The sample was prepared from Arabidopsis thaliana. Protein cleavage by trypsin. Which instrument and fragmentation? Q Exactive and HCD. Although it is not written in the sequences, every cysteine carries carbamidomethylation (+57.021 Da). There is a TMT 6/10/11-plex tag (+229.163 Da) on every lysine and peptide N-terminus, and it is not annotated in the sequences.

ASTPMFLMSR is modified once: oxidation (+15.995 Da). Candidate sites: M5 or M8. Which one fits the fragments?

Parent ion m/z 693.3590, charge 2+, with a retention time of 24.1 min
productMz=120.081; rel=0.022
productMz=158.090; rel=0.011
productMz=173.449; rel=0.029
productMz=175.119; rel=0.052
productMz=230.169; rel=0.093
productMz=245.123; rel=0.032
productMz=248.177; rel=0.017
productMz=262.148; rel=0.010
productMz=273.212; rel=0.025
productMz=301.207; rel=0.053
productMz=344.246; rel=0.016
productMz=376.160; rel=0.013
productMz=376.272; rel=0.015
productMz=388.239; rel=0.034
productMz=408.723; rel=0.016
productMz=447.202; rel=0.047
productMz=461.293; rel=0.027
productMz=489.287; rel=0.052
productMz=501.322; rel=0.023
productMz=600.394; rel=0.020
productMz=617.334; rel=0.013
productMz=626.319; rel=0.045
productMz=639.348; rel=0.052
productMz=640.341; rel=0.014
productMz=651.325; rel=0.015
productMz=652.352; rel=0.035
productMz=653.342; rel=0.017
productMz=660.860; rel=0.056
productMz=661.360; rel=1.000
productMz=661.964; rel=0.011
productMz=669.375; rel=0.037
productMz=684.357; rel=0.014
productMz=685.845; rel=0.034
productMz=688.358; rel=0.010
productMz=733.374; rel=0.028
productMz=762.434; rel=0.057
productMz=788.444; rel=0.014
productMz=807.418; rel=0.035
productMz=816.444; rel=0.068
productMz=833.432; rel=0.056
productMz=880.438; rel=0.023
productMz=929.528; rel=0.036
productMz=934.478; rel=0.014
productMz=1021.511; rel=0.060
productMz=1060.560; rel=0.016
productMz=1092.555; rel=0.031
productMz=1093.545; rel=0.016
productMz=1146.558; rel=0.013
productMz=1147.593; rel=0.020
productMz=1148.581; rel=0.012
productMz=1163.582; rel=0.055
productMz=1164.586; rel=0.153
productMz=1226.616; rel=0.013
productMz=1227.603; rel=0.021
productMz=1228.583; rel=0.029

y5 at 653.342, b5 at 733.374 and b6 at 880.438 will fit M5 but will not fit M8. The modification is assigned to M5: ASTPM(ox)FLMSR.

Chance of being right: 99%
Fragment annotation:
  175.119 y1
  262.148 y2
  653.342 y5
  301.207 b1
  388.239 b2
  489.287 b3
  733.374 b5
  880.438 b6
  158.090 y1-NH3
  245.123 y2-NH3
  376.160 y3-NH3
  833.432 y7-CH4SO
  934.478 y8-CH4SO
  1021.511 y9-CH4SO
  669.375 b5-CH4SO
  816.444 b6-CH4SO
  929.528 b7-CH4SO
  1060.560 b8-CH4SO
  1147.593 b9-CH4SO
  273.212 a1
  461.293 a3
  661.360 precursor-CH4SO++
  684.357 precursor-H2O++
  120.081 imm(F)
  230.169 whole tag